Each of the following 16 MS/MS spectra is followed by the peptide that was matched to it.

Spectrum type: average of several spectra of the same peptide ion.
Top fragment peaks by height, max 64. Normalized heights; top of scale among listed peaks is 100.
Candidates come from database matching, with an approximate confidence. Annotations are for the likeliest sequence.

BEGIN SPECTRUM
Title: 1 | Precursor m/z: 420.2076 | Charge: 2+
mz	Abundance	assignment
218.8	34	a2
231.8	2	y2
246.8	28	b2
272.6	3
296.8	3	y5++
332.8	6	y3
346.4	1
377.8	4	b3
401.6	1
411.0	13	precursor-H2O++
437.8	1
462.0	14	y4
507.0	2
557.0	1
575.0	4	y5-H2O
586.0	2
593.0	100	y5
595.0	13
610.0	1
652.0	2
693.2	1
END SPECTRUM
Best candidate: FVMETGR
Assignment confidence: confident
Could also be: none

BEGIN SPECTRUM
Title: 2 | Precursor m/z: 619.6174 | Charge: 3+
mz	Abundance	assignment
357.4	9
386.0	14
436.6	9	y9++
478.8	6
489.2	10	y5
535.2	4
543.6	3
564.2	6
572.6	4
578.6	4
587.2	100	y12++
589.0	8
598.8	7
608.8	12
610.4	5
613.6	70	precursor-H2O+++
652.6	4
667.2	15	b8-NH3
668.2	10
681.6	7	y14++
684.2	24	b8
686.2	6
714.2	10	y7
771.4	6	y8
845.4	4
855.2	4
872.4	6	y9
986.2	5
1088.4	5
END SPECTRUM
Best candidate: GPGGNIGMPGM[+15.9949]TGPQGEAGR
Assignment confidence: probable
Could also be: none

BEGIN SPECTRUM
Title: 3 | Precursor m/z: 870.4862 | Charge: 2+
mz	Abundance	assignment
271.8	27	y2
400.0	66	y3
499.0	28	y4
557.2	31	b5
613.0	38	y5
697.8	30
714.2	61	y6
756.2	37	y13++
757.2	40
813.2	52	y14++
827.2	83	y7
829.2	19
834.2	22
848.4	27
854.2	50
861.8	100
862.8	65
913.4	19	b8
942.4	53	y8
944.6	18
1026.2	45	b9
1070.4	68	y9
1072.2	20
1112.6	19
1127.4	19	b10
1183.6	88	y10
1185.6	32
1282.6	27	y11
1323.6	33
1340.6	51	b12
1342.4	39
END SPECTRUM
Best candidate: DITQVIQDITNVKPR
Assignment confidence: confident
Could also be: none

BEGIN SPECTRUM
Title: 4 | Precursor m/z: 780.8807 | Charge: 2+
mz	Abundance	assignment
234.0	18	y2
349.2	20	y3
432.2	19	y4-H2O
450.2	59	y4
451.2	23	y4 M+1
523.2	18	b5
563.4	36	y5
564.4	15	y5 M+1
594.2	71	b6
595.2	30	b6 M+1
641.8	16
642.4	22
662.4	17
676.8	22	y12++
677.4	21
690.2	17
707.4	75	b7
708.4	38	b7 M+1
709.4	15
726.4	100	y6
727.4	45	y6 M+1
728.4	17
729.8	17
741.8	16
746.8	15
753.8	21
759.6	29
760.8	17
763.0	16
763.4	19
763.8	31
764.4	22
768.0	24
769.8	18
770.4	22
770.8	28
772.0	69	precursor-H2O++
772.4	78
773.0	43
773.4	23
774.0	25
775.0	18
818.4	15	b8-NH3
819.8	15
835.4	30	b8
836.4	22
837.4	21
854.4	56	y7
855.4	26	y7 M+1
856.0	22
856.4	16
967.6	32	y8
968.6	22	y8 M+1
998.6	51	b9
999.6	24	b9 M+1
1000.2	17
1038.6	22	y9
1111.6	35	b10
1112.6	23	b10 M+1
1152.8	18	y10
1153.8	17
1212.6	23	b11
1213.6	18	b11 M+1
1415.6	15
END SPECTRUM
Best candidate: Q[-17.0265]PAENALQYLTDSK
Assignment confidence: confident
Could also be: none

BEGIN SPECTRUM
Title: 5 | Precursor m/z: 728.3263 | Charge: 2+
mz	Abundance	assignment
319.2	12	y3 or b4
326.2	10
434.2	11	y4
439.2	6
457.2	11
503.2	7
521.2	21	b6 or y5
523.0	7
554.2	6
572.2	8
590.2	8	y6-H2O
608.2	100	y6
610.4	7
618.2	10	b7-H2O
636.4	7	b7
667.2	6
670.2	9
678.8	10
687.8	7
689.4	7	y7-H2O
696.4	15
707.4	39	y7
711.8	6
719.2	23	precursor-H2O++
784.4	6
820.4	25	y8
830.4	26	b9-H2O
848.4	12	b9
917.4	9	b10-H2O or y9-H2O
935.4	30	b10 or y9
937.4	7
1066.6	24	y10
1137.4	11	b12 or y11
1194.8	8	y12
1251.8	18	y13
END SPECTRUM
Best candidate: GM[+15.9949]GGAMDLVSSDATK
Assignment confidence: confident
Could also be: none

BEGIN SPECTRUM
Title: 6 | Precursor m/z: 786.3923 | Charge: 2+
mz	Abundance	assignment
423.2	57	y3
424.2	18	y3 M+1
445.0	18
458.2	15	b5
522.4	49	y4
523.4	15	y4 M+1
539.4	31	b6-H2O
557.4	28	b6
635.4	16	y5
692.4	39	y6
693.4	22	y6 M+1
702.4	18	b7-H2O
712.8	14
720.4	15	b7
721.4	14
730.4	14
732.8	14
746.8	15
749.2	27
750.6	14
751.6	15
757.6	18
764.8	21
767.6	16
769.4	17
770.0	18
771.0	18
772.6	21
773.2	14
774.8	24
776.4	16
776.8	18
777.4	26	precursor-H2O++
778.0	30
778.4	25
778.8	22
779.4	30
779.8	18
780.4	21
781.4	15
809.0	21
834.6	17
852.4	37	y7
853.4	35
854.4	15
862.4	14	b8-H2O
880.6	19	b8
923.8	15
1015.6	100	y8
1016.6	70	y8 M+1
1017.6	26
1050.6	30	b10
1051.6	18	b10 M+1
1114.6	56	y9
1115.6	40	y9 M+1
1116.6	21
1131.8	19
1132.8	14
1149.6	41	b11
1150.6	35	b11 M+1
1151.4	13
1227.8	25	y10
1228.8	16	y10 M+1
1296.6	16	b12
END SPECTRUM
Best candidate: ASGEIVYC[+57.0215]GLVFEK
Assignment confidence: confident
Could also be: none

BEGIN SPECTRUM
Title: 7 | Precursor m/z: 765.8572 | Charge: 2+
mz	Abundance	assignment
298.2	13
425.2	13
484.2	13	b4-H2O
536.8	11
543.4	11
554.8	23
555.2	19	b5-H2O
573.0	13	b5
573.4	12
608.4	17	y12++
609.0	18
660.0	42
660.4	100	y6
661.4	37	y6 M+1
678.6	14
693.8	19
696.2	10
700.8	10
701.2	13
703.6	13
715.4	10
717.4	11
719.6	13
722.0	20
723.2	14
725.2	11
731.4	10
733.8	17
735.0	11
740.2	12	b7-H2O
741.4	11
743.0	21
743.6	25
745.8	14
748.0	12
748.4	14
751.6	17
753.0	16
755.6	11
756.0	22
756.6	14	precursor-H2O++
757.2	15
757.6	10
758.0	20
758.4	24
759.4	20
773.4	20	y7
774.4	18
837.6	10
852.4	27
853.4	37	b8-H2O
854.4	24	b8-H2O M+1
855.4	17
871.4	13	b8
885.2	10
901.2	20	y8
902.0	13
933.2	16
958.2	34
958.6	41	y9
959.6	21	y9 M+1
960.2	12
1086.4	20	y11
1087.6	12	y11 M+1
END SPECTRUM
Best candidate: EWEGAGQLPEESAK
Assignment confidence: confident
Could also be: none

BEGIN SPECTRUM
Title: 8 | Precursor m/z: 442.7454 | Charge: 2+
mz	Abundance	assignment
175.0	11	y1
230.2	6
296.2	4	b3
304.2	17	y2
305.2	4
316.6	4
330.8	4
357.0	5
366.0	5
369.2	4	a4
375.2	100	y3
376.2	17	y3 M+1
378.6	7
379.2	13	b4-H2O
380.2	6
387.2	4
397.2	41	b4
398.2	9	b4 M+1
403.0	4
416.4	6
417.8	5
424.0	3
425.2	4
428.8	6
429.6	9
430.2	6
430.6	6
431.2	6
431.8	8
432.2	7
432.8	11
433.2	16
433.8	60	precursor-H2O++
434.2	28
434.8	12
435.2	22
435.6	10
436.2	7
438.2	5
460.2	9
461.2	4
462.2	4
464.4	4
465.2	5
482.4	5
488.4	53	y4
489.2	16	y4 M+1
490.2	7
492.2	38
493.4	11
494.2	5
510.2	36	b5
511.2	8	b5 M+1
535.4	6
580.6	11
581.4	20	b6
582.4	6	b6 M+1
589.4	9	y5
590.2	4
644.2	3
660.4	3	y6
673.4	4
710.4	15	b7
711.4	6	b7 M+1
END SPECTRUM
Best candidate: E[-18.0106]LATIAER
Assignment confidence: confident
Could also be: none

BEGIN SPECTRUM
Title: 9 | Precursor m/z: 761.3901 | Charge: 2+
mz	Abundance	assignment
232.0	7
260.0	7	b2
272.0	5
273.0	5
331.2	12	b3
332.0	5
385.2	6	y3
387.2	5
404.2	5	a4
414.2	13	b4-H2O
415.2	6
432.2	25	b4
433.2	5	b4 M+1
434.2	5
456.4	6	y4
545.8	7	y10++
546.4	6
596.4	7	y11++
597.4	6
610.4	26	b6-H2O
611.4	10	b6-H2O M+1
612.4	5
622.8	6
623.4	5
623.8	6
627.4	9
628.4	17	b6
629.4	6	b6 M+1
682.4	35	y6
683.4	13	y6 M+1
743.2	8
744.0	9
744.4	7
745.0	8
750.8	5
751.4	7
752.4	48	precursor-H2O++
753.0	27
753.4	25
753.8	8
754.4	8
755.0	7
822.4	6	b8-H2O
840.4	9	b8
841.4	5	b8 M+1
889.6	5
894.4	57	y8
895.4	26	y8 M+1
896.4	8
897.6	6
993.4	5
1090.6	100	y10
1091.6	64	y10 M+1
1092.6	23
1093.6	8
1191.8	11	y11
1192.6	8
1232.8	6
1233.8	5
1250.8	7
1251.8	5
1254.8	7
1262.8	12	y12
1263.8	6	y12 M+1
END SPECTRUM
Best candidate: C[+57.0215]VATPVPDPEALPR
Assignment confidence: confident
Could also be: none

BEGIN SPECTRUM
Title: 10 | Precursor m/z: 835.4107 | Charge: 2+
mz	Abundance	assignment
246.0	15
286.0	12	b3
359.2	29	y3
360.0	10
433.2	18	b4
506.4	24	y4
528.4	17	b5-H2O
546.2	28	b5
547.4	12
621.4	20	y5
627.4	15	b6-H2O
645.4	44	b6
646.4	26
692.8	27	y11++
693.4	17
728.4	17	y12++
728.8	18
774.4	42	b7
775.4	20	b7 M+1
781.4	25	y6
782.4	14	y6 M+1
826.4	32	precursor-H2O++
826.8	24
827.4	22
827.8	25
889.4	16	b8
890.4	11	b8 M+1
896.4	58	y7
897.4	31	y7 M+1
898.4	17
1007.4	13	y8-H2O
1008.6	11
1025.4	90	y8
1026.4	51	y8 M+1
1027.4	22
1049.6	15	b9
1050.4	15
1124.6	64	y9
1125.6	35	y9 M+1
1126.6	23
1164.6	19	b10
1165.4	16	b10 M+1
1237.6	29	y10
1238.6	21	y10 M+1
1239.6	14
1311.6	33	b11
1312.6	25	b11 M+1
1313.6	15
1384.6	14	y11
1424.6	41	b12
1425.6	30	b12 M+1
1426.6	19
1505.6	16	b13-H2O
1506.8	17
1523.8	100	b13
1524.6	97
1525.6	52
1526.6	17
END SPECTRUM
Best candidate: DVAFLVEDC[+57.0215]DFLVK
Assignment confidence: confident
Could also be: none

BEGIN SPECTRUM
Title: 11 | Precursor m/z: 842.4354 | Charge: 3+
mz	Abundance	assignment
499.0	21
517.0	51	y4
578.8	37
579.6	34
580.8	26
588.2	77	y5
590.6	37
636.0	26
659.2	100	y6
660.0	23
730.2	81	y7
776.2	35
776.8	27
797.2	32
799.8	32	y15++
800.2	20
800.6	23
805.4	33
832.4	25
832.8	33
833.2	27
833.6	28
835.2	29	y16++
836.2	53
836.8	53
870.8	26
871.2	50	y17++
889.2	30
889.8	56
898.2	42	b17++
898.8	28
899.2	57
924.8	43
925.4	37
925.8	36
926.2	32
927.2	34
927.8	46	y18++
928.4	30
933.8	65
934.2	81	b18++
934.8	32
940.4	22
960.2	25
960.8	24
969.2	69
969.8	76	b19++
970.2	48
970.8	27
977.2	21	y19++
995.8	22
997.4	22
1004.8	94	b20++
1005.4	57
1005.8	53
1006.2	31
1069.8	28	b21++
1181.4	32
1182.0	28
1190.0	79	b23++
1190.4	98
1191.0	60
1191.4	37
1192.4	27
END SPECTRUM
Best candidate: EDQVTVIAAGM[+15.9949]TLHEALAAAEQLK
Assignment confidence: probable
Could also be: none

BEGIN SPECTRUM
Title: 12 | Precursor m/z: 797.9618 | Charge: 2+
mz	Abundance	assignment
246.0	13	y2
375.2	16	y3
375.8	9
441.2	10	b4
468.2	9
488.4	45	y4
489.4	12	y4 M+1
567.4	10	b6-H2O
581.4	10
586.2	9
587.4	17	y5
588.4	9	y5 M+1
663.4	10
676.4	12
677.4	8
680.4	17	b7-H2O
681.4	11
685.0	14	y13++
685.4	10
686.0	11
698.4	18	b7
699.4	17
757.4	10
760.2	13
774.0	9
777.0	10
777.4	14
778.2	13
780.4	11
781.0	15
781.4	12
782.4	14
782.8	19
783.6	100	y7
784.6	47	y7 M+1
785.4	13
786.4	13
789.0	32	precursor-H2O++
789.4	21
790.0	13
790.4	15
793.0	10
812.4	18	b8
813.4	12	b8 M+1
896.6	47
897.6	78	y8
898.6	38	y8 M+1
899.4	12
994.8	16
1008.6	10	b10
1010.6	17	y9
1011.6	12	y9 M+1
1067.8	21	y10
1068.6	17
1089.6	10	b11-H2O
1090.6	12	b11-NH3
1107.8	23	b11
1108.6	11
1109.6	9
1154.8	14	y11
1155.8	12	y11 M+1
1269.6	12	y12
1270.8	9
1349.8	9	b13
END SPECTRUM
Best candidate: LLVDSGLNPVVLEAR
Assignment confidence: confident
Could also be: none

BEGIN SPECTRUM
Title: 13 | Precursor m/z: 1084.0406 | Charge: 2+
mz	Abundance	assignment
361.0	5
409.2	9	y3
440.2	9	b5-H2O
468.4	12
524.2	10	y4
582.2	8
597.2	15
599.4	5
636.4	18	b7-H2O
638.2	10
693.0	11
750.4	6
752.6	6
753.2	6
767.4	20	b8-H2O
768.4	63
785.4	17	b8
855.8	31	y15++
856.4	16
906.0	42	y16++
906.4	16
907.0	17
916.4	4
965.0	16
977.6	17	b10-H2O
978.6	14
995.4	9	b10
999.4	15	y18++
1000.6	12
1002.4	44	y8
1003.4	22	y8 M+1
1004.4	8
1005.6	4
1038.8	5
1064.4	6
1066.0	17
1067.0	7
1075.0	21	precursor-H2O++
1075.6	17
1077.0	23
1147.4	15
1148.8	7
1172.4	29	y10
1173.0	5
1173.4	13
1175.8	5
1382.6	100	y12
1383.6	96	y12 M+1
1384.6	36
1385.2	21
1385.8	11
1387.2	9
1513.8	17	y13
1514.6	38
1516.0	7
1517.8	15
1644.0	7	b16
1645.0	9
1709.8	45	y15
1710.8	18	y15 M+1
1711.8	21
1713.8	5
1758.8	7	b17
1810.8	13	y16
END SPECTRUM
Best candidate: GIGETPVMPLGLSYLDDFSR
Assignment confidence: confident
Could also be: none

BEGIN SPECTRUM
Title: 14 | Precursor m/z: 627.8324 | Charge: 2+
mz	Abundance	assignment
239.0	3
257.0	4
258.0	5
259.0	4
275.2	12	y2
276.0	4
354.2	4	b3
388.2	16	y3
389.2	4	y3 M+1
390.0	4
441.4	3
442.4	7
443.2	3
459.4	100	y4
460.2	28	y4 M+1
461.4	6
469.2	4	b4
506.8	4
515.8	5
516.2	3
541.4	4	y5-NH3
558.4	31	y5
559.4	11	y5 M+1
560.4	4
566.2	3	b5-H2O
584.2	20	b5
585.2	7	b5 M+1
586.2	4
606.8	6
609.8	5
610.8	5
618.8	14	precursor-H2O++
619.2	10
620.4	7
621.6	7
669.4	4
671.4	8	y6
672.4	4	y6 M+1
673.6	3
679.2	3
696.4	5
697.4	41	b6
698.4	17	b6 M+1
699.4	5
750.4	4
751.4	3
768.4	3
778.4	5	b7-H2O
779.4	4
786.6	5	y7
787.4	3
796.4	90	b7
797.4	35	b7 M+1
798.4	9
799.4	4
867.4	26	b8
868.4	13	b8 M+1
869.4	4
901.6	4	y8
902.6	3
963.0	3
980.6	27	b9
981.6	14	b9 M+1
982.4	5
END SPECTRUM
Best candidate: Q[-17.0265]LEDDLVALQK
Assignment confidence: confident
Could also be: none

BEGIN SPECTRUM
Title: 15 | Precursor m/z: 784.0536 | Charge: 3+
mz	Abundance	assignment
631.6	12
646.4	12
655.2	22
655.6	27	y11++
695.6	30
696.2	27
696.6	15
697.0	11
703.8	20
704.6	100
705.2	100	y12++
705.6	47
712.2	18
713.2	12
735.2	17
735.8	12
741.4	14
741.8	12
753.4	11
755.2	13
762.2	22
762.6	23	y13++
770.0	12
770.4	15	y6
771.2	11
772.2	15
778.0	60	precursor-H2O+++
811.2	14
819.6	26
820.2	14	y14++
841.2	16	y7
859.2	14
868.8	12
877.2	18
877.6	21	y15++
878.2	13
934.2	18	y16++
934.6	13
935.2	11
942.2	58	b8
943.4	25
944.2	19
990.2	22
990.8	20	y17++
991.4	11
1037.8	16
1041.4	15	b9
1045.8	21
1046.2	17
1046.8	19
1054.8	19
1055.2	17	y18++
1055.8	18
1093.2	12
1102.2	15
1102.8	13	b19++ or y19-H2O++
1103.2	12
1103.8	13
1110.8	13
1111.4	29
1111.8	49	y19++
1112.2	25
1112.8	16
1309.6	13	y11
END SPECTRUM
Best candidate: KIEIIDDDVPSFHAHGYHEK
Assignment confidence: confident
Could also be: none

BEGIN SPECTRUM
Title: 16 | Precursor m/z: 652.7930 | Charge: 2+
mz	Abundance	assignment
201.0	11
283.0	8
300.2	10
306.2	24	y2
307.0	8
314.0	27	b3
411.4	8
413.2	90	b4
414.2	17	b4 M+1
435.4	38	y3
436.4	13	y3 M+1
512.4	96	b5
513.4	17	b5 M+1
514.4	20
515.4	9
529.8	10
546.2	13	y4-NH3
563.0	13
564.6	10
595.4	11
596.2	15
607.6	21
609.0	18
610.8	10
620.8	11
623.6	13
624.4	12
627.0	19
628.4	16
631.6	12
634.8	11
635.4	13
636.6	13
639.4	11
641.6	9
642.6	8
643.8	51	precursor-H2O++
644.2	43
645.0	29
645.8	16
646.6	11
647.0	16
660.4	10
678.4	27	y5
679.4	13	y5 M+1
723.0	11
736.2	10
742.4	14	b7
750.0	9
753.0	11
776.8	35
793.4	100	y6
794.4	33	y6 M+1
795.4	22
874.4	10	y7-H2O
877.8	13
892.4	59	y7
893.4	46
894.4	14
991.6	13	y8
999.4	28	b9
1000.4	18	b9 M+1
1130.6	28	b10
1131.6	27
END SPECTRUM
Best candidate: [+42.0106]-AAEVVDDQEMR
Assignment confidence: confident
Could also be: none

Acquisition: The sample was taken from Danio rerio. MS2 fragmentation method: CID. Fragments were measured at unit resolution, so match them within 0.5 m/z.